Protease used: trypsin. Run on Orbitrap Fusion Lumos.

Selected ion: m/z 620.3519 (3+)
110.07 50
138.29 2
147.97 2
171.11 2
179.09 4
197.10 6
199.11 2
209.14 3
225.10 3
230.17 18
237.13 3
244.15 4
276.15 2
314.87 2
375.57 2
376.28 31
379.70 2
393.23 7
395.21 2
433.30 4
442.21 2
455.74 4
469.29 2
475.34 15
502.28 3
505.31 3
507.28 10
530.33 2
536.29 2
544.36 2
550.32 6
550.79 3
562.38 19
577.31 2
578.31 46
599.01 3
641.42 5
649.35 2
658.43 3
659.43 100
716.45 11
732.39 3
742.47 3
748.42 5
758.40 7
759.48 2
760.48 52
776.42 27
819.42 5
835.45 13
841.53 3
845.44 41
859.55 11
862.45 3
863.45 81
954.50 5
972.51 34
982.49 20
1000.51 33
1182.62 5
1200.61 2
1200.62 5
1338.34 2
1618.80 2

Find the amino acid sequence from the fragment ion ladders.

Charge 3+ and m/z 620.3519 put the neutral mass of the precursor at 1858.034 Da.

Stepping through the y ions from the C-terminus, beginning from water plus a proton (19.018):
y1 376.28: +357.26 = K(+229.16)
y2 475.34: +99.06 = V
y3 562.38: +87.04 = S
y4 659.43: +97.05 = P
y5 760.48: +101.05 = T
y6 859.55: +99.07 = V
What is left from the last y ion to MH+: 999.49 = an unassigned stretch

b ladder from the N-terminus, baseline proton = 1.007:
b1 393.23: +392.22 = Y with the terminal +229.16
b2 507.28: +114.05 = N
b3 578.31: +71.03 = A
b5 776.42: +198.11 = a gap, perhaps P + T
b6 863.45: +87.03 = S
b7 1000.51: +137.06 = H
b9 1200.62: +200.11 = a gap, perhaps L/I + S, or T + V

The steps fix [TMT6plex]-YNA[198.11 Da]SHVTPSVK[TMT6plex], where a mass stands for residues that they leave open.

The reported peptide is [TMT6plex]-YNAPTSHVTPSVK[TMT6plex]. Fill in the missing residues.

198.11 = PT (calculated 198.100)
The peptide's calculated mass is 1858.035 Da.

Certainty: secure, 99%
Explained peaks:
| m/z | ion |
|---|---|
| 110.07 | Imm-H |
| 171.11 | int PT-CO |
| 197.10 | int SH-CO |
| 199.11 | int PT |
| 209.14 | int HV-CO |
| 225.10 | int SH |
| 230.17 | intact tag |
| 237.13 | int HV |
| 376.28 | y1+ |
| 393.23 | b1+ |
| 475.34 | y2+ |
| 507.28 | b2+ |
| 544.36 | y3-H2O+ |
| 550.32 | a3+ |
| 562.38 | y3+ |
| 578.31 | b3+ |
| 641.42 | y4-H2O+ |
| 659.43 | y4+ |
| 742.47 | y5-H2O+ |
| 748.42 | a5+ |
| 758.40 | b5-H2O+ |
| 760.48 | y5+ |
| 776.42 | b5+ |
| 835.45 | a6+ |
| 841.53 | y6-H2O+ |
| 845.44 | b6-H2O+ |
| 859.55 | y6+ |
| 863.45 | b6+ |
| 972.51 | a7+ |
| 982.49 | b7-H2O+ |
| 1000.51 | b7+ |
| 1182.62 | b9-H2O+ |
| 1200.62 | b9+ |